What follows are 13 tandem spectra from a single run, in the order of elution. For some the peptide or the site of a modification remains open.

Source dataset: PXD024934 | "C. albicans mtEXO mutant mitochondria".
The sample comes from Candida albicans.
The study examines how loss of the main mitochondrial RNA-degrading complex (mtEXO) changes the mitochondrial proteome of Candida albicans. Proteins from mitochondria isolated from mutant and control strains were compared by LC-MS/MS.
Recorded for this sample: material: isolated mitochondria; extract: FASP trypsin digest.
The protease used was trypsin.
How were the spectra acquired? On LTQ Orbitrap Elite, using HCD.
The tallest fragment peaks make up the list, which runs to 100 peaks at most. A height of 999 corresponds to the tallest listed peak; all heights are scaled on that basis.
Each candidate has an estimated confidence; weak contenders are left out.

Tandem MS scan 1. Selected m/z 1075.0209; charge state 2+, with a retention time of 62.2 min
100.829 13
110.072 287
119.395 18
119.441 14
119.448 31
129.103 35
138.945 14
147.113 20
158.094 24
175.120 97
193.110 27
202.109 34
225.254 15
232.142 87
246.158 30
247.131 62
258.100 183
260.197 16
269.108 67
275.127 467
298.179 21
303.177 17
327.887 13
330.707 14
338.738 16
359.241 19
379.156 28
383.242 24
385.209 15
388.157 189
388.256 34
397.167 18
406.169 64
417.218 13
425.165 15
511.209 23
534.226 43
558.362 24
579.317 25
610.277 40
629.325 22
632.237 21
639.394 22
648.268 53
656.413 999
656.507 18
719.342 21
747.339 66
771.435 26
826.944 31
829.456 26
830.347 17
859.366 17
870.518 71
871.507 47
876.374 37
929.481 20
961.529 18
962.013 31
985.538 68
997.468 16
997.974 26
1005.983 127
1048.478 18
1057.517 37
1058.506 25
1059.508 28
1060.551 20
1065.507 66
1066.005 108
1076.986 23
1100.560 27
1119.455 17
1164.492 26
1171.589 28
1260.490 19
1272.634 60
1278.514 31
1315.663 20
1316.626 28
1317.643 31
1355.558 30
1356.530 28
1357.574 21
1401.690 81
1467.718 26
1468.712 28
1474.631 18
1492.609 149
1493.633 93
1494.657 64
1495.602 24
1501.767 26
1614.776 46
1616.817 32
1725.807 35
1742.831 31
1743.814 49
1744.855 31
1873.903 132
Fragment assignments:
175.120 y1
246.158 y2
359.241 y3
656.413 y6
771.435 y7
870.518 y8
985.538 y9
1100.560 y10
1171.589 y11
1272.634 y12
1401.690 y13
1614.776 y15
1742.831 y16
1873.903 y17
1005.983 y18^2
275.127 b2
406.169 b3
534.226 b4
648.268 b5
747.339 b6
876.374 b7
1048.478 b9
1278.514 b11
1492.609 b13
158.094 y1-NH3
639.394 y6-NH3
1725.807 y16-NH3
997.468 y18-NH3^2
388.157 b3-H2O
859.366 b7-NH3
1260.490 b11-H2O
1474.631 b13-H2O
830.347 b15-NH3^2
247.131 a2
719.342 a6
1065.507 precursor-H2O^2
1066.005 precursor-NH3^2
269.108 internal-HM
298.179 internal-PSI
397.167 internal-HMQ
511.209 internal-HMQN
110.072 H immonium
997.974 y18-NH3^2 iso1
Possible peptides:
  HHMQNVETADDVDPSIIAR at M+1 (near certain)

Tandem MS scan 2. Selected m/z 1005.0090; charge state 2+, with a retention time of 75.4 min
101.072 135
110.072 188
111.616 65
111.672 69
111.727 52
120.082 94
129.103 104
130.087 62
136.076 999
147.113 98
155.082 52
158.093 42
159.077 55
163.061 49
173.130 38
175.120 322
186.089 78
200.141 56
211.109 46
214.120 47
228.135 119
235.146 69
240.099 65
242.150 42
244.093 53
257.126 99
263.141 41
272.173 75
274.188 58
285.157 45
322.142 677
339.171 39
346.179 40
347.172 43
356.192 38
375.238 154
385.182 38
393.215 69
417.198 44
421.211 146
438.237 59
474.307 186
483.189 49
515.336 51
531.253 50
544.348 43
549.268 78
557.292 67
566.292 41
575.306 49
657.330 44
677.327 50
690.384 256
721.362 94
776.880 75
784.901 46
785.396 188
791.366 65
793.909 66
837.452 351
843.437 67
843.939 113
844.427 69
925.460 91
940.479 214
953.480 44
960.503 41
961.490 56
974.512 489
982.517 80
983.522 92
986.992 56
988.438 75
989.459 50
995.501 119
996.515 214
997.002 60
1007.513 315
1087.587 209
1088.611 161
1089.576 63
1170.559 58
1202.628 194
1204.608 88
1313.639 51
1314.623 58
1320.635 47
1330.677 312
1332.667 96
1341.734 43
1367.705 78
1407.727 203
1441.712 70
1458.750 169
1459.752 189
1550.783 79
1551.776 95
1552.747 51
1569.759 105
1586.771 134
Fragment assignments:
175.120 y1
274.188 y2
375.238 y3
474.307 y4
690.384 y6
837.452 y7
974.512 y8
1087.587 y9
1202.628 y10
1330.677 y11
1458.750 y12
793.909 y13^2
843.437 y14^2
953.480 y16^2
159.077 b2
322.142 b3
421.211 b4
549.268 b5
677.327 b6
1170.559 b10
158.093 y1-NH3
1313.639 y11-NH3
657.330 y11-NH3^2
1441.712 y12-NH3
721.362 y12-NH3^2
1569.759 y13-NH3
784.901 y13-H2O^2
785.396 y13-NH3^2
531.253 b5-H2O
393.215 a4
995.501 precursor-NH3^2
200.141 internal-VQ-CO
228.135 internal-VQ
235.146 internal-YV-CO
244.093 internal-QD
257.126 internal-QQ
263.141 internal-YV
356.192 internal-VQQ
385.182 internal-QQQ
417.198 internal-SEVT
101.072 Q immonium
110.072 H immonium
120.082 F immonium
136.076 Y immonium
843.939 y14^2 iso1
1459.752 y12 iso1
Possible peptides:
  TGYVQQQDIHFSEVTVR at M+2 (near certain)

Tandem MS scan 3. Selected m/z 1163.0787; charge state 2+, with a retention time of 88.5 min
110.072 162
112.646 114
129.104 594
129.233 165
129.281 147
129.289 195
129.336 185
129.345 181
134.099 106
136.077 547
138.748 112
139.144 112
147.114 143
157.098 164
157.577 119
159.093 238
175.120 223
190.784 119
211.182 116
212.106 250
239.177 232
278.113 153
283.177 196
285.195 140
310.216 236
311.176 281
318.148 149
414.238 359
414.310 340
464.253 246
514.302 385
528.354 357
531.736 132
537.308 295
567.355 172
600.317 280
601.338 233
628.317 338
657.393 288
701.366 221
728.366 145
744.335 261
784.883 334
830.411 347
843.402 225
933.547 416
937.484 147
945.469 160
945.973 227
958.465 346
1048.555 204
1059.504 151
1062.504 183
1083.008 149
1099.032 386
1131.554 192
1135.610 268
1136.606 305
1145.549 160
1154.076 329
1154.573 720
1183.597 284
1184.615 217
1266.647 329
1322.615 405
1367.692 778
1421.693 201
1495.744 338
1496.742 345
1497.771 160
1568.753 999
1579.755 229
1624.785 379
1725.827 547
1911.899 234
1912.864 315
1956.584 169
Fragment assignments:
147.114 y1
414.310 y3
528.354 y4
657.393 y5
933.547 y7
1048.555 y8
1135.610 y9
1266.647 y10
1367.692 y11
1495.744 y12
1624.785 y13
1725.827 y14
1911.899 y15
1099.032 y18^2
285.195 b3
414.238 b4
600.317 b5
701.366 b6
830.411 b7
958.465 b8
1059.504 b9
129.104 y1-H2O
1154.076 precursor-H2O^2
1154.573 precursor-NH3^2
157.098 internal-GV
212.106 internal-NP
136.077 Y immonium
159.093 W immonium
1136.606 y9 iso1
1496.742 y12 iso1
Possible peptides:
  KGVEWTEQTMSDYLENPK(me3)K (very likely)

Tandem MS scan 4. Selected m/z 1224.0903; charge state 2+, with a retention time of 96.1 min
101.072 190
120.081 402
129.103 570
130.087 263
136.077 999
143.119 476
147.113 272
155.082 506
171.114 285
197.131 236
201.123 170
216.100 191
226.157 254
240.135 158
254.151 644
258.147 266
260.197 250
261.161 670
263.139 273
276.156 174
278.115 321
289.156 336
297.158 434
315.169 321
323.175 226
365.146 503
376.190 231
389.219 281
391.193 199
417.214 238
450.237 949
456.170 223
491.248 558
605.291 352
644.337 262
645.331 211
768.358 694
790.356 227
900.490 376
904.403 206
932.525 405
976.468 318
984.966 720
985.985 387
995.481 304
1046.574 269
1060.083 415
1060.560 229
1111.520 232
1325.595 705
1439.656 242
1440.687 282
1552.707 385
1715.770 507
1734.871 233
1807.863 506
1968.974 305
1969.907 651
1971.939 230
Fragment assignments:
147.113 y1
276.156 y2
491.248 y4
605.291 y5
768.358 y6
995.481 y8
1325.595 y11
1552.707 y13
1715.770 y14
984.966 y17^2
171.114 b2
258.147 b3
315.169 b4
129.103 y1-H2O
130.087 y1-NH3
976.468 y17-NH3^2
240.135 b3-H2O
297.158 b4-H2O
143.119 a2
254.151 internal-PGV
365.146 internal-YNS
417.214 internal-YPGV
101.072 Q immonium
136.077 Y immonium
Possible peptides:
  GISGYPGVYNLTNDQVYNSQEK at M+1 (near certain)

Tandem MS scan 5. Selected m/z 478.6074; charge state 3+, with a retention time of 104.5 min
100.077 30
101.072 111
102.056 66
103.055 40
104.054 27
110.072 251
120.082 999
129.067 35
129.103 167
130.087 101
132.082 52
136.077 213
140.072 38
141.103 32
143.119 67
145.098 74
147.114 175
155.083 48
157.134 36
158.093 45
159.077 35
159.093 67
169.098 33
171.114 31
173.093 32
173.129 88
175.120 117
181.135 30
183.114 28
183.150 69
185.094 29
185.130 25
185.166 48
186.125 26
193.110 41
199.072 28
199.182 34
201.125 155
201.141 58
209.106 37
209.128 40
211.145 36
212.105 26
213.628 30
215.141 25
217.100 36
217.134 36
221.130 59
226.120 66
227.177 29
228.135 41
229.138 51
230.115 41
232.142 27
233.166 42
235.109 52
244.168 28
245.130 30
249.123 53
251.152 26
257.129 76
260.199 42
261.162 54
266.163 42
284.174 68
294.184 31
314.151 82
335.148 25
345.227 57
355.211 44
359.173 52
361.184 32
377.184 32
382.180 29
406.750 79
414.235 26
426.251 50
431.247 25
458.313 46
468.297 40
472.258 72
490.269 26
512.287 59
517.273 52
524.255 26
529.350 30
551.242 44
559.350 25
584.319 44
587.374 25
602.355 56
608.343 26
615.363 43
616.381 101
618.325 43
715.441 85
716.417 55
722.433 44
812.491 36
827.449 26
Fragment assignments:
147.114 y1
284.174 y2
355.211 y3
468.297 y4
615.363 y5
716.417 y6
602.355 y10^2
230.115 b2
377.184 b3
490.269 b4
129.103 y1-H2O
130.087 y1-NH3
266.163 y2-H2O
827.449 y7-NH3
212.105 b2-H2O
359.173 b3-H2O
472.258 b4-H2O
101.072 a1
110.072 H immonium
120.082 F immonium
Possible peptides:
  QTFLVQTFLAHK at M+1 (near certain)

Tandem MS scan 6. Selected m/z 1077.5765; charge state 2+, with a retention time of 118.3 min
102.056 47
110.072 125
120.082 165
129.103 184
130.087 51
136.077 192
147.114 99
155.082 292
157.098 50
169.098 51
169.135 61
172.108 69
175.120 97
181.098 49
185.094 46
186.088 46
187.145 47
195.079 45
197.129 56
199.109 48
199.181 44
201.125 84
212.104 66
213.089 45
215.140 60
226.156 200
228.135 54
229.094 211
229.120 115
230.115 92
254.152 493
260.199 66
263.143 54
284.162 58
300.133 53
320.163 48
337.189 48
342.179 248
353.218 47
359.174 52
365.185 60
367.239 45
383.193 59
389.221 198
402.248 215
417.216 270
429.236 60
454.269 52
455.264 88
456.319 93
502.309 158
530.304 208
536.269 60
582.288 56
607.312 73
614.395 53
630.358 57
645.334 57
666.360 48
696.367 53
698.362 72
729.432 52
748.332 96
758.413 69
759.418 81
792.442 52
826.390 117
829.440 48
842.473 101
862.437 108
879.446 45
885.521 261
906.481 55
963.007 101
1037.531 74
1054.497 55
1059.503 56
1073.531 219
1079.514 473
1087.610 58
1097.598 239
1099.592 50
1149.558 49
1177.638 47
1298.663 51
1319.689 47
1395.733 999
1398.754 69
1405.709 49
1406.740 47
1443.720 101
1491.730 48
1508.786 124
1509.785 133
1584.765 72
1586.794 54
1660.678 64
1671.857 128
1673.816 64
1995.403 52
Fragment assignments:
175.120 y1
402.248 y3
630.358 y5
729.432 y6
885.521 y8
1097.598 y10
1298.663 y12
1395.733 y13
698.362 y13^2
1508.786 y14
1671.857 y15
963.007 y18^2
229.120 b2
383.193 b4
645.334 b6
758.413 b7
365.185 b4-H2O
201.125 a2
254.152 internal-PGV
320.163 internal-GVY
417.216 internal-PGVY
102.056 E immonium
136.077 Y immonium
759.418 b7 iso1
1509.785 y14 iso1
Possible peptides:
  VEPGVYLPSNPDGVVIDINR at M+1 (near certain)

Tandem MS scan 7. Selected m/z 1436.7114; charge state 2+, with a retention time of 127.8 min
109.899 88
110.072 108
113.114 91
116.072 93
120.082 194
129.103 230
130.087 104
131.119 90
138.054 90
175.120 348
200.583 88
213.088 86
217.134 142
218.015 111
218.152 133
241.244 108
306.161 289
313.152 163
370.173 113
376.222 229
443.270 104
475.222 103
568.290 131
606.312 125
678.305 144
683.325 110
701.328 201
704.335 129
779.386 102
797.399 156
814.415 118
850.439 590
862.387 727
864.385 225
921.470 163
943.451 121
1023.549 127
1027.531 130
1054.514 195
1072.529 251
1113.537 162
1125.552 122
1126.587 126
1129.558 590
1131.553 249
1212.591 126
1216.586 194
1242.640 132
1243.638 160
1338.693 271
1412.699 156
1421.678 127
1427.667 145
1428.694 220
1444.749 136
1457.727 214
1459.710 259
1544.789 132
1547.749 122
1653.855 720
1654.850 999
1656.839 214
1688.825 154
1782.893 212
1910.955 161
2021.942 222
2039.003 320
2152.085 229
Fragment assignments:
218.152 y2
376.222 y4
606.312 y6
850.439 y8
921.470 y9
1125.552 y11
1212.591 y12
1412.699 y14
1688.825 y16
1054.514 b9
1459.710 b12
2021.942 b18
129.103 y1-H2O
130.087 y1-NH3
1427.667 precursor-NH3^2
475.222 internal-PFTE
110.072 H immonium
120.082 F immonium
Possible peptides:
  LINSPDYNHEYLSISGFAPFTESAAK at M+1 (very likely)

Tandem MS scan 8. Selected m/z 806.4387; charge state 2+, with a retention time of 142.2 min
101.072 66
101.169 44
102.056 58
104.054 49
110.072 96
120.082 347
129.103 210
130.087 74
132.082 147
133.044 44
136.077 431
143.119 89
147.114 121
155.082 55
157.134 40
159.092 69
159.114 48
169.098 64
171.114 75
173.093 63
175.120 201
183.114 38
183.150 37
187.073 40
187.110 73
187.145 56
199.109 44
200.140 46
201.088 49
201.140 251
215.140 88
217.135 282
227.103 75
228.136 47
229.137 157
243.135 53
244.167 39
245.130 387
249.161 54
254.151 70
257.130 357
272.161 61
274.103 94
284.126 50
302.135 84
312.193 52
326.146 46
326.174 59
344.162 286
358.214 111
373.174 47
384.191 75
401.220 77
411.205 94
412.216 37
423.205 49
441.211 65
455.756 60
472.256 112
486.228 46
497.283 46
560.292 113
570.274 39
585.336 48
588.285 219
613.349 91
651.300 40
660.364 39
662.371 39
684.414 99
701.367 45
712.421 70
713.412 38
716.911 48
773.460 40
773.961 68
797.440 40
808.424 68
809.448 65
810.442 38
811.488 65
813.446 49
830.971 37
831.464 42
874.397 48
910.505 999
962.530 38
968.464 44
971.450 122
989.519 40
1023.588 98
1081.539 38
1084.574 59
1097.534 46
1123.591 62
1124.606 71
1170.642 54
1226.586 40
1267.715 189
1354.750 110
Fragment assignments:
147.114 y1
662.371 y6
809.448 y7
1123.591 y10
187.110 b2
302.135 b3
373.174 b4
129.103 y1-H2O
130.087 y1-NH3
200.140 y2-H2O
169.098 b2-H2O
284.126 b3-H2O
159.114 a2
102.056 E immonium
120.082 F immonium
Possible peptides:
  VSDALSNLFELTTAK at M+3 (likely)

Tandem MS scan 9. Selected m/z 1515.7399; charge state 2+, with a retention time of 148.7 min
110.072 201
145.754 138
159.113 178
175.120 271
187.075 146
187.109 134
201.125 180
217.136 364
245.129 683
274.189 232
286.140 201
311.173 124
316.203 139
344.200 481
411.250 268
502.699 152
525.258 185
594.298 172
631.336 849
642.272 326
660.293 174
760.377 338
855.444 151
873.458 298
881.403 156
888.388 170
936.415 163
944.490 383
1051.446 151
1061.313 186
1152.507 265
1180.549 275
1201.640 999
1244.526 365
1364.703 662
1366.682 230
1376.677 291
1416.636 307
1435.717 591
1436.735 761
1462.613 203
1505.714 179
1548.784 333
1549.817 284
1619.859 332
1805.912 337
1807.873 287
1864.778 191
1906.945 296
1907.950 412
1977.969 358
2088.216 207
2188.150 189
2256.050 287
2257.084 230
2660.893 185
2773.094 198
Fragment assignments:
175.120 y1
274.189 y2
411.250 y3
631.336 y5
760.377 y6
873.458 y7
944.490 y8
1201.640 y11
1364.703 y12
1435.717 y13
1619.859 y15
1805.912 y17
1906.945 y18
1977.969 y19
2256.050 y21
187.109 b2
660.293 b7
888.388 b9
1051.446 b10
855.444 y7-H2O
642.272 b7-H2O
1462.613 b15-H2O
159.113 a2
1505.714 precursor-H2O^2
201.125 internal-SL
286.140 internal-GID
110.072 H immonium
1907.950 y18 iso1
Possible peptides:
  SVETGEGIDYATGEALAYGSLALEGYHVR at M+2 (near certain)

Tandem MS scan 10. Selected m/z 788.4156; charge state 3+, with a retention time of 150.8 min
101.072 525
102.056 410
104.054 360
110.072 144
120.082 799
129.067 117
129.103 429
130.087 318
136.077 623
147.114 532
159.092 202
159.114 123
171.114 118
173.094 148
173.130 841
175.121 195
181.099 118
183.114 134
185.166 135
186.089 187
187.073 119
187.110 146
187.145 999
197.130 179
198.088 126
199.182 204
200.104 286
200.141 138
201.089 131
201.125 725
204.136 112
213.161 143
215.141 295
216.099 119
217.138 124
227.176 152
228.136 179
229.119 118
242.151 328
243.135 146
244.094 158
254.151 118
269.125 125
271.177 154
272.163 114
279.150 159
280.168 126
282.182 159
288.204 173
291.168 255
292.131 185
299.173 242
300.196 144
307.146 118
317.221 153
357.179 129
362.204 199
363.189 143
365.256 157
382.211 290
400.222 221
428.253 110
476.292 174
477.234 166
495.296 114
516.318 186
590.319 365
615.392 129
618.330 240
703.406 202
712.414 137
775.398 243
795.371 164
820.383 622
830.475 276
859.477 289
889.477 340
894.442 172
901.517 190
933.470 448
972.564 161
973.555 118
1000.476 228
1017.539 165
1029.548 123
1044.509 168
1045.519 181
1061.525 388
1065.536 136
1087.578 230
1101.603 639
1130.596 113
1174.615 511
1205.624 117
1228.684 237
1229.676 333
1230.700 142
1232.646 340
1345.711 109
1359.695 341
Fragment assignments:
147.114 y1
204.136 y2
291.168 y3
362.204 y4
590.319 y6
775.398 y8
1130.596 y11
201.089 b2
712.414 b6
859.477 b7
972.564 b8
1101.603 b9
1232.646 b10
1345.711 b11
129.103 y1-H2O
130.087 y1-NH3
187.110 y2-NH3
1000.476 y10-NH3
102.056 a1
173.094 a2
198.088 internal-ASG-H2O
216.099 internal-ASG
254.151 internal-LAS-H2O
272.163 internal-LAS
357.179 internal-QDL
101.072 Q immonium
104.054 M immonium
120.082 F immonium
Possible peptides:
  EALRLEFLEMLQNGQDLASGK at M+1 (very likely)

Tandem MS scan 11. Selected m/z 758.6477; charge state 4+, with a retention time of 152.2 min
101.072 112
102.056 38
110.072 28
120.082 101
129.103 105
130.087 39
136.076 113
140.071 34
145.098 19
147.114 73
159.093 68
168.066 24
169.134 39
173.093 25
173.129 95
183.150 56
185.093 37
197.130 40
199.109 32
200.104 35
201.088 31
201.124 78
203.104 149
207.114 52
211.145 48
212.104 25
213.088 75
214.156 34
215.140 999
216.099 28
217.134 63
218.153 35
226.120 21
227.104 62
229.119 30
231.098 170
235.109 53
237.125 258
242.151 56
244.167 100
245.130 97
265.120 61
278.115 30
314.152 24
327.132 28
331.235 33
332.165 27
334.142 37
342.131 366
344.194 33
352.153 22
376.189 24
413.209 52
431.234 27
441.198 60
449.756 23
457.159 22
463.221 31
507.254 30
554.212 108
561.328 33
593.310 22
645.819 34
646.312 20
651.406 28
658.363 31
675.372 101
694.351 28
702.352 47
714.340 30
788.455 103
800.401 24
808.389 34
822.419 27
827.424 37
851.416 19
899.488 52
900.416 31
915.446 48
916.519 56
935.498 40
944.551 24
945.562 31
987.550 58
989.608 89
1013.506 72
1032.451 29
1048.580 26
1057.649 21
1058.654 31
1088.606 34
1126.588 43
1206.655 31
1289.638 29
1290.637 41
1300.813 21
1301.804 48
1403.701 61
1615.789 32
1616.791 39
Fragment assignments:
147.114 y1
218.153 y2
331.235 y3
561.328 y5
675.372 y6
788.455 y7
916.519 y8
987.550 y9
1088.606 y10
231.098 b2
1032.451 b9
851.416 b15^2
915.446 b16^2
129.103 y1-H2O
130.087 y1-NH3
201.124 y2-NH3
899.488 y8-NH3
449.756 y8-H2O^2
213.088 b2-H2O
441.198 b4-H2O
1013.506 b18-H2O^2
203.104 a2
101.072 Q immonium
102.056 E immonium
Possible peptides:
  TELDDKNSELADKIEQLTAQLNTELAK at M+1 (near certain)

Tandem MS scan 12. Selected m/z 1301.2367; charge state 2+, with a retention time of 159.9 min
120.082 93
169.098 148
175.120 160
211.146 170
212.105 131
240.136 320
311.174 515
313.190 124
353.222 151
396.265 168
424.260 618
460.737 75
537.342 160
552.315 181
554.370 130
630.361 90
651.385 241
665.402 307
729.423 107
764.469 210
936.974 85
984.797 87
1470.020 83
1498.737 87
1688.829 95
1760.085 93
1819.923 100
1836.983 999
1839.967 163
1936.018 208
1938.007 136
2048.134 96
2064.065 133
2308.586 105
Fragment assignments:
175.120 y1
630.361 y5
729.423 y6
1836.983 y17
211.146 b2
353.222 b4
424.260 b5
537.342 b6
665.402 b7
764.469 b8
396.265 a5
169.098 internal-PA
240.136 internal-PAA
311.174 internal-PAAA
313.190 internal-AIQ
552.315 internal-PAAAIQ
Possible peptides:
  IPAAAIQVPIGAEENLQGVVNIIDR at M+1 (very likely)

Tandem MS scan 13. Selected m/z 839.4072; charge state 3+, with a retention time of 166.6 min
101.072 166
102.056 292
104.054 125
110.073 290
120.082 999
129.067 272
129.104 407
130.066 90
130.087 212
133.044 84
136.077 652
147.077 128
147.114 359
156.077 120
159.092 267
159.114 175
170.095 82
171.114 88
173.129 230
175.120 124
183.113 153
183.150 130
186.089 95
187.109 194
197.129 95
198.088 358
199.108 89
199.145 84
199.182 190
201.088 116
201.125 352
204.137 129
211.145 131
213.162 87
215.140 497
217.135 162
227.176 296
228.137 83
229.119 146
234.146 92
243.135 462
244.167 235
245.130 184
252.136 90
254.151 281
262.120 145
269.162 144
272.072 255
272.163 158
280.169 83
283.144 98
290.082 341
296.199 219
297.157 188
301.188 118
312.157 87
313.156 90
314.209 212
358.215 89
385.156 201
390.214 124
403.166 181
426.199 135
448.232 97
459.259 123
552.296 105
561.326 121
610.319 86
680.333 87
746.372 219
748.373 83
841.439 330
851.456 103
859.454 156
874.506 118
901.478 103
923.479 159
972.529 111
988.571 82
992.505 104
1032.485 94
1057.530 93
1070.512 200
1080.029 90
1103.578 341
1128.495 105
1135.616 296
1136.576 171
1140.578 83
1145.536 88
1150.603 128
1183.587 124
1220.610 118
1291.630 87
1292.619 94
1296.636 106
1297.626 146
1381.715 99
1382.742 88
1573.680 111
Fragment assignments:
147.114 y1
204.137 y2
390.214 y3
1057.530 y18^2
290.082 b2
403.166 b3
129.104 y1-H2O
130.087 y1-NH3
187.109 y2-NH3
1128.495 y9-NH3
272.072 b2-H2O
385.156 b3-H2O
102.056 a1
296.199 internal-LIS-H2O
314.209 internal-LIS
101.072 Q immonium
110.073 H immonium
120.082 F immonium
133.044 C(cam) immonium
159.092 W immonium
Possible peptides:
  EC(cam)LISLLIDN(deam)AQNFNNEHWGK (long shot)
  EC(cam)LISLLIDNAQNFNNEHWGK at M+1 (long shot)
  EC(cam)LISLLIDNAQ(deam)NFNNEHWGK (long shot)